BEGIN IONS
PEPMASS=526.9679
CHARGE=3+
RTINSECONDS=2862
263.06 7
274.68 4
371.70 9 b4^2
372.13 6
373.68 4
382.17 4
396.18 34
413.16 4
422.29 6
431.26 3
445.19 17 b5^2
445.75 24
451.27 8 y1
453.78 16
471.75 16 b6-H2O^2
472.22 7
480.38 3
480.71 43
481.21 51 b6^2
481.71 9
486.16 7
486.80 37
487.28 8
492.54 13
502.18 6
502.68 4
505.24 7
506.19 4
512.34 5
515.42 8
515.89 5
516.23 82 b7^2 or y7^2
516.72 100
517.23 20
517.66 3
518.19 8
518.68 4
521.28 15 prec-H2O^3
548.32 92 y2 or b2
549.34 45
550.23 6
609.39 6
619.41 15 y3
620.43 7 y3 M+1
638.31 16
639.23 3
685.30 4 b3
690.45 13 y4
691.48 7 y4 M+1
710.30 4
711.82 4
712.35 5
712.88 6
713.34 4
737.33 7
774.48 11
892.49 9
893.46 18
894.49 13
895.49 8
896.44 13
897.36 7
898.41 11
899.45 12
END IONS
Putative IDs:
#1 [TMTpro]-QDHGFAAPK[TMTpro] (secure)
Monoisotopic mass: 1577.8811 Da | Precursor error: +0.5 ppm | Explained intensity: 35% | Backbone bonds with an ion: 5 of 8 | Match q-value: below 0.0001 | Measured neutral mass: 1577.882 Da | Stretches of unproven order: Q1-H3, A7-P8

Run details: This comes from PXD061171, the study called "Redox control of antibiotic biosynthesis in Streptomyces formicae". Origin (species): Streptomyces formicae. Conditions of this sample: material: whole-cell biomass; medium: SFM agar; time: 5 days growth. The digest was prepared with trypsin. Run on Orbitrap Eclipse, fragmented with CID. Expect fragment mass errors of up to 0.5 m/z.